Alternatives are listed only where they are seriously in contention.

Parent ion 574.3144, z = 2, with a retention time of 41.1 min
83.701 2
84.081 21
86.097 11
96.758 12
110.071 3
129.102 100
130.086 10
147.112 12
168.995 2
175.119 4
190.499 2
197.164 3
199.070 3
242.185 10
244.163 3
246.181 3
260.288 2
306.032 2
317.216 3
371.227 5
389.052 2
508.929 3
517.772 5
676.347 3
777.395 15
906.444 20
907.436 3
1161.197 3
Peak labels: y(1) +K 147.112, y(2) +V 246.181, y(3) +A 317.216, y(6) +EET 676.347, y(7) +T 777.395, y(8) +E 906.444, y(9) 2+ +K 517.772, b(2) +LK 242.185, b(3) +E 371.227, y(1)-H2O 129.102, y(1)-NH3 130.086, imm. K-NH3 84.081, imm. L/I 86.097
Proposed sequence: LKETEETAVK (prob. 0.99)
Modified residues: none
Chemical formula: C49H86N12O19
Precursor mass error: +0.9 ppm
Intensity explained: 81%
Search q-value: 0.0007
Protein: Uncharacterized protein (TRIADDRAFT_60224, B3S7M6)
Position in protein: 493-502

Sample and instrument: Material from Trichoplax sp. H2 was analysed. The sample: material: whole animals. Digestion: trypsin. Instrument: Q Exactive; fragmentation: HCD.